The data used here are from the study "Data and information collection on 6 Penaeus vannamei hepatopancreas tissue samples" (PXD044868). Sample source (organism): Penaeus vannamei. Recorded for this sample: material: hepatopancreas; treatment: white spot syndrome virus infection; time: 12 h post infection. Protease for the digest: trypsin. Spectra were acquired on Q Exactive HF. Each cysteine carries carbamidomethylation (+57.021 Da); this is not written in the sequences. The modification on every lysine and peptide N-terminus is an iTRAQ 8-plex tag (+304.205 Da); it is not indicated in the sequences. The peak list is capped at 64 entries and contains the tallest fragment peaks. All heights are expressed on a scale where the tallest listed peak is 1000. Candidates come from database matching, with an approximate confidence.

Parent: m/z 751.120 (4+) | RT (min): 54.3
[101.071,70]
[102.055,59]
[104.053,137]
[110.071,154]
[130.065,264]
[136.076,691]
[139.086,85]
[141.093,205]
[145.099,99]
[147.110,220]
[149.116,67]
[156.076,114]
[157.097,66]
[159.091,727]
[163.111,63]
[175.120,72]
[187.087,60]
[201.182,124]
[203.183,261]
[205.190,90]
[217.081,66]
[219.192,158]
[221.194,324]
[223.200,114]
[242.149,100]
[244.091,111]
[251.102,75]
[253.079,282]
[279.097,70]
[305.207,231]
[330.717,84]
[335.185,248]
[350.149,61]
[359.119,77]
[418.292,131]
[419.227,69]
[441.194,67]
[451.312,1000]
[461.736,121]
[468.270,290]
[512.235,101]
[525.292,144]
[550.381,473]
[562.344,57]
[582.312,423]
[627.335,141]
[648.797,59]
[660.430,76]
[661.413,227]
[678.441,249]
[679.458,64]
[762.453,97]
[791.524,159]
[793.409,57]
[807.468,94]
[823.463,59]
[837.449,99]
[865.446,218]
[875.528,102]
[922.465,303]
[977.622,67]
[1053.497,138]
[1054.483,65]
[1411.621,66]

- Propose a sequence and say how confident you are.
  YGGPWGMNEDYATDYWLQVK - 99%

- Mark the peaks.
  451.312 = y(1), 550.381 = y(2), 678.441 = y(3), 791.524 = y(4), 468.270 = b(1), 525.292 = b(2), 582.312 = b(3), 865.446 = b(5), 922.465 = b(6), 1053.497 = b(7), 1411.621 = b(10), 660.430 = y(3)-H2O, 661.413 = y(3)-NH3, 837.449 = a(5), 217.081 = internal TD, 242.149 = internal LQ, 244.091 = internal NE, 251.102 = internal DY-CO, 279.097 = internal DY, 350.149 = internal YW, 359.119 = internal NED, 101.071 = imm(Q), 102.055 = imm(E), 104.053 = imm(M), 136.076 = imm(Y), 159.091 = imm(W), 305.207 = cleaved tag